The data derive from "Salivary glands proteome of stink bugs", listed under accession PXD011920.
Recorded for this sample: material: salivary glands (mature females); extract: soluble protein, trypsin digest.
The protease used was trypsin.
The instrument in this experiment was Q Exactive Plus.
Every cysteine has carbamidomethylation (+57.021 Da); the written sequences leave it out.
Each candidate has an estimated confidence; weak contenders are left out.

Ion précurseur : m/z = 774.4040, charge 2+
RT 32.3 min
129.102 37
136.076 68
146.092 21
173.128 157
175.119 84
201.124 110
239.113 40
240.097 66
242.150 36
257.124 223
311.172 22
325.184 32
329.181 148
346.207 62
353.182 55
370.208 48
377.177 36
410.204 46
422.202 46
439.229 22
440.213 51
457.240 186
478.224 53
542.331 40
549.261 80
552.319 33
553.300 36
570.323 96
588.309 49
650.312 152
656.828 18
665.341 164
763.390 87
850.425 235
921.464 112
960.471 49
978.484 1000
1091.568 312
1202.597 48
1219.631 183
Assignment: SLQQIGASLTATSDR
Match confidence: very strong, 99%
Alternative assignments: none close
Modifications: none
Theoretical neutral mass: 1546.7951 Da
Error: -1.1 ppm
Backbone bonds with an ion: 12 of 14
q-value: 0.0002
Precursor neutral mass: 1546.793 Da
Stretches of unproven order: S1-L2, S13-D14
Fragment assignments: 175.119 = y1, 377.177 = y3, 478.224 = y4, 549.261 = y5, 650.312 = y6, 763.390 = y7, 850.425 = y8, 921.464 = y9, 978.484 = y10, 1091.568 = y11, 1219.631 = y12, 201.124 = b2, 329.181 = b3, 457.240 = b4, 570.323 = b5, 960.471 = y10-H2O, 1202.597 = y12-NH3, 665.341 = y13-H2O++, 311.172 = b3-H2O, 439.229 = b4-H2O, 440.213 = b4-NH3, 552.319 = b5-H2O, 553.300 = b5-NH3, 173.128 = a2, 542.331 = a5, 242.150 = internal LQ, 257.124 = internal QQ, 370.208 = internal LQQ